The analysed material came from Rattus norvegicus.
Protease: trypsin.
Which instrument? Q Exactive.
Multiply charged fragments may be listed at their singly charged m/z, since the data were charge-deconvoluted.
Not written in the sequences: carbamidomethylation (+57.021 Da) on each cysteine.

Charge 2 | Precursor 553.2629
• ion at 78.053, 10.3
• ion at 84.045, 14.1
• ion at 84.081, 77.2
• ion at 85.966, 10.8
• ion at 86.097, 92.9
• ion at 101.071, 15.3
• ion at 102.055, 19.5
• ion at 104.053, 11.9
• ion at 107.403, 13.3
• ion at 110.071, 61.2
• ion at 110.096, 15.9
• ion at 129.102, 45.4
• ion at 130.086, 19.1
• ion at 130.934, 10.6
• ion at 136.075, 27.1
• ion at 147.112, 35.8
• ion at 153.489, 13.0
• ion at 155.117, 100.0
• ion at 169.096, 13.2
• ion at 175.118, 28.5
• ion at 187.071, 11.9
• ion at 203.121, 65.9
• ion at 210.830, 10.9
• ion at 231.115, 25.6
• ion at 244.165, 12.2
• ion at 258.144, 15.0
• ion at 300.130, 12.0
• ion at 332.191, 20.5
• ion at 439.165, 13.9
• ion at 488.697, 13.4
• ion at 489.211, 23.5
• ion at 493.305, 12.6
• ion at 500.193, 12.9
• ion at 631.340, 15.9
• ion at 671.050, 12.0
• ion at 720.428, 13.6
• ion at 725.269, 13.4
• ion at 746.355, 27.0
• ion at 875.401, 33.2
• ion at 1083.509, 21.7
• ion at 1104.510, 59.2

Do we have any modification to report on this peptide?
No, none to report.

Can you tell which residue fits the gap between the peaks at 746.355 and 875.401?
With a residue mass of 129.043, glutamate (E) matches the gap of 129.046.

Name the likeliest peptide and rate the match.
VMEDLGEGQK (99%)

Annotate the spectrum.
- 86.097: immonium L/I
- 84.081: immonium K-NH3
- 203.121: a2
- 129.102: y1-H2O
- 147.112: y1
- 875.401: y8
- 746.355: y7
- 231.115: b2
- 332.191: y3
- 102.055: immonium E
- 130.086: y1-NH3
- 631.340: y6
- 101.071: immonium Q
- 258.144: y2-NH3
- 84.045: immonium E-H2O
- 104.053: immonium M

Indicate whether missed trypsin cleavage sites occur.
No, none.

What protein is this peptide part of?
Plastin-3 (Pls3, Q63598), residues 509 to 518.

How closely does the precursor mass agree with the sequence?
The error is -0.8 ppm relative to the theoretical m/z of 553.2633.